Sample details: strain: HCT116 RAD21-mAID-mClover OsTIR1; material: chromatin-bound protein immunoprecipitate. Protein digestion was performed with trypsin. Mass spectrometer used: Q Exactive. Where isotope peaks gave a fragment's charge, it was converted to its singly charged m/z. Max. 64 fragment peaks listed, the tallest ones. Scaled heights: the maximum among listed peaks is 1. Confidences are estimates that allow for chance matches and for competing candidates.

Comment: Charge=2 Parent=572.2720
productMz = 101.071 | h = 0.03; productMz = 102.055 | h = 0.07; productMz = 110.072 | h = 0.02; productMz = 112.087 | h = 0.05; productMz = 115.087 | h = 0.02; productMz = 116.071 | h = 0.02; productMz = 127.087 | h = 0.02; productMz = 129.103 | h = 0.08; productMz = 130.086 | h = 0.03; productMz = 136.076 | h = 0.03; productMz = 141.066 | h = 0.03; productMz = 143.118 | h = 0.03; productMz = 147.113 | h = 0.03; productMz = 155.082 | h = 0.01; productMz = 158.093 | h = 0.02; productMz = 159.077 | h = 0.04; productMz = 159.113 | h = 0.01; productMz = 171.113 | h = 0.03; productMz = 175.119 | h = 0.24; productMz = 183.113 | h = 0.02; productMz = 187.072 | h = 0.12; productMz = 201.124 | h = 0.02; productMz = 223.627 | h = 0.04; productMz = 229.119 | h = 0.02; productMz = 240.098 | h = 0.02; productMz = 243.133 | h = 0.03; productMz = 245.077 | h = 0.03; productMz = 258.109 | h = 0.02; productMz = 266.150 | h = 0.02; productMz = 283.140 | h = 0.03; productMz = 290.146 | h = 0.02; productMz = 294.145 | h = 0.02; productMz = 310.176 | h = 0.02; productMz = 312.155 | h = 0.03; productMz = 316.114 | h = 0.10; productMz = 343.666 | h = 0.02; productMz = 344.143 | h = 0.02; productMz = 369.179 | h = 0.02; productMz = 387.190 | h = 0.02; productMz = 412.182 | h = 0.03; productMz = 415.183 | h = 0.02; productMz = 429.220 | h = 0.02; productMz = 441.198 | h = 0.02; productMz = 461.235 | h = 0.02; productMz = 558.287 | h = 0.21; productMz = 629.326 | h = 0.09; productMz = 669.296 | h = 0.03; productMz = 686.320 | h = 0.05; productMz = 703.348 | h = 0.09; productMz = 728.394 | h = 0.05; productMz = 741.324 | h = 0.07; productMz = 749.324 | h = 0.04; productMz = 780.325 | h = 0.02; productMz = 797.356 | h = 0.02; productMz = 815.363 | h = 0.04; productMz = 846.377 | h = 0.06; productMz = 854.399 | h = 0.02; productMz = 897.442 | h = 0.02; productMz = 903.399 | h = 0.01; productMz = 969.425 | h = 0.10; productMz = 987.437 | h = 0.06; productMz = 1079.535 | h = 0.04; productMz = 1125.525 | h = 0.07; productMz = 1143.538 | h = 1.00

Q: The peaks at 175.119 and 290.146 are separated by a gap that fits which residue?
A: The residue mass of aspartate (D) is 115.027, which matches the gap of 115.027.

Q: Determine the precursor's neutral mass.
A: The calculation (m/z − 1.00728) × 2 returns 1142.529 Da.

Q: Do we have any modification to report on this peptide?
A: Yes, the peptide carries cyclisation to pyroglutamate on the N-terminus.

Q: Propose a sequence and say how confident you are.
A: (-17.03)-QSLEQERDR
How sure: almost certain

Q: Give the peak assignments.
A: y1 at 175.119 | y2 at 290.146 | y5 at 703.348 | b3 at 312.155 | b4 at 441.198 | b7 at 854.399 | b8 at 969.425 | y1-17 at 158.093 | y3-17 at 429.220 | y5-17 at 686.320 | y5-17^2 at 343.666 | y6-17 at 815.363 | b3-18 at 294.145 | precursor at 1143.538 | Q immonium at 101.071 | E immonium at 102.055 | R-17 immonium at 112.087

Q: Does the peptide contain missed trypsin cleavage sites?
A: After R7; 1 in total.

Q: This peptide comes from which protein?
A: MYND-type zinc finger-containing chromatin reader ZMYND8 (ZMYND8, Q9ULU4), residues 994 to 1002.